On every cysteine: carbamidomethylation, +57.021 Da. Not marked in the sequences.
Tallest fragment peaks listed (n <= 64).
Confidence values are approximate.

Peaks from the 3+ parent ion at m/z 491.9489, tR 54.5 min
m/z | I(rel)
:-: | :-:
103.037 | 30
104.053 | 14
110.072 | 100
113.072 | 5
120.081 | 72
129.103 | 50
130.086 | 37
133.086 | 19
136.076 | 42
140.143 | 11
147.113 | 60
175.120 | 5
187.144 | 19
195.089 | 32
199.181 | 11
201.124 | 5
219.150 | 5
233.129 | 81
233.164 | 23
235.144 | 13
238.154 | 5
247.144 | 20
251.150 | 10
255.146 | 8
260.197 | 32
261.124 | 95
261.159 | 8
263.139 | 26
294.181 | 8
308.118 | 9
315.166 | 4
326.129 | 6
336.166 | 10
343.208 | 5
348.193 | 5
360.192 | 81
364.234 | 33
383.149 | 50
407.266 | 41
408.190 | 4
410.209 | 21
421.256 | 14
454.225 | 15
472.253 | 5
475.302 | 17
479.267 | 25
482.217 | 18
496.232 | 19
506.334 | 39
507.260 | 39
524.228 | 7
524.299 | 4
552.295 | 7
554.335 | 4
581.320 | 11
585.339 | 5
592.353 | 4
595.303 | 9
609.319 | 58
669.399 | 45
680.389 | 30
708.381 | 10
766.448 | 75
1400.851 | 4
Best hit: IIHGMGVPYVFIK, 99%
Modified residues: none
Monoisotopic mass: 1472.8214 Da
Precursor error: +2.4 ppm
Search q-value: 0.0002
Precursor neutral mass: 1472.825 Da
Order not shown by the fragments: I1-H3
Fragment ions:
- 147.113: y1 +K
- 260.197: y2 +I
- 407.266: y3 +F
- 506.334: y4 +V
- 669.399: y5 +Y
- 766.448: y6 +P
- 364.234: b3 +IIH
- 421.256: b4 +G
- 552.295: b5 +M
- 609.319: b6 +G
- 708.381: b7 +V
- 129.103: y1-H2O
- 130.086: y1-NH3
- 199.181: a2
- 524.299: a5
- 581.320: a6
- 680.389: a7
- 195.089: internal HG
- 219.150: internal VF-CO
- 233.129: internal PY-CO
- 233.164: internal FI-CO
- 235.144: internal YV-CO
- 247.144: internal VF
- 251.150: internal IH
- 261.124: internal PY
- 261.159: internal FI
- 263.139: internal YV
- 326.129: internal HGM
- 360.192: internal VPY
- 383.149: internal HGMG
- 410.209: internal YVF
- 507.260: internal PYVF
- 104.053: imm(M)
- 110.072: imm(H)
- 120.081: imm(F)
- 136.076: imm(Y)

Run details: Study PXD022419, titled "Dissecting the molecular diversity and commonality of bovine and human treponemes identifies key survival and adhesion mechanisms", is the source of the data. Experimental condition: organism: Treponema pedis; material: cell pellet. Enzyme used for proteolysis: trypsin. MS/MS acquired on Q Exactive.